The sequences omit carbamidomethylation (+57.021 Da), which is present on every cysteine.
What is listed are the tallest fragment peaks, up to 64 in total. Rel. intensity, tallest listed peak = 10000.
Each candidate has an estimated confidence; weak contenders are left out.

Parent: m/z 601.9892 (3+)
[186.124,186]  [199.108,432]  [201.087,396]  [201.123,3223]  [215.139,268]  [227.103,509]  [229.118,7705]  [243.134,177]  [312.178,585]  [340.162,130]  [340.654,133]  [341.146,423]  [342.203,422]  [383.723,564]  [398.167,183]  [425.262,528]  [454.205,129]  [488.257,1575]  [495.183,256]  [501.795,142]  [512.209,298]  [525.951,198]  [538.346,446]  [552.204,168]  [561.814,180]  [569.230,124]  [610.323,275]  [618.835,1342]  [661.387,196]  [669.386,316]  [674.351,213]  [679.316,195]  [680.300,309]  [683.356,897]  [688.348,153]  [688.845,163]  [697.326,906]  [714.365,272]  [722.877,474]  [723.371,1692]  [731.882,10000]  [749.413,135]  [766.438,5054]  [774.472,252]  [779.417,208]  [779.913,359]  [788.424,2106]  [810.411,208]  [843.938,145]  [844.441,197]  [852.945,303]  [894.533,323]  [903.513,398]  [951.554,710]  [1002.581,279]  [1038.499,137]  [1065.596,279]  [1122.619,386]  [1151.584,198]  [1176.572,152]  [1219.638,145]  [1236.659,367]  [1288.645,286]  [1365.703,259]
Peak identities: y2 +HR at 312.178; y3 +I at 425.262; y4 +L at 538.346; y5 +M at 669.386; y6 +P at 766.438; y6++ at 383.723; y7 +K at 894.533; y8 +G at 951.554; y9 +N at 1065.596; y10 +G at 1122.619; y10++ at 561.814; y11 +N at 1236.659; y11++ at 618.835; y12 +E at 1365.703; y12++ at 683.356; y13++ +P at 731.882; y13+++ at 488.257; y14++ +I at 788.424; y14+++ at 525.951; y15++ +E at 852.945; b2 +VE at 229.118; b3 +I at 342.203; y6-NH3 at 749.413; y11-NH3 at 1219.638; y11-NH3++ at 610.323; y12-H2O++ at 674.351; y13-H2O++ at 722.877; y13-NH3++ at 723.371; y14-H2O++ at 779.417; y14-NH3++ at 779.913; y15-H2O++ at 843.938; a2 at 201.123; int(GK) at 186.124; int(PE-CO) at 199.108; int(EI-CO) at 215.139; int(PE) at 227.103; int(EI) at 243.134; int(PEN) at 341.146; int(PENG) at 398.167; int(PENGN) at 512.209; int(PENGNG) at 569.230; y15-H2O++ M+1 at 844.441
Assignment: VEIPENGNGKPMLIHR
ID confidence: 99%
PTMs: none; Calculated mass: 1802.9461 Da; Mass error: -0.2 ppm; Explained intensity: 89%; Source protein: Dihydrolipoamide acetyltransferase component of pyruvate dehydrogenase complex (CTHT_0009610, G0S0D3); Location: 350-365; Species: Chaetomium thermophilum; Neutral mass: 1802.946 Da; Order not shown by the fragments: H15-R16

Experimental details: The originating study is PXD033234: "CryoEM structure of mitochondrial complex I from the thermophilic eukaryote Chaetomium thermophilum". Organism: Thermochaetoides thermophila. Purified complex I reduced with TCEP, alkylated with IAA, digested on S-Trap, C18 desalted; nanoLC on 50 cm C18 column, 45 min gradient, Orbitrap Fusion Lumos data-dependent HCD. For digestion, trypsin was used. MS instrument: Orbitrap Fusion Lumos | fragmentation: HCD.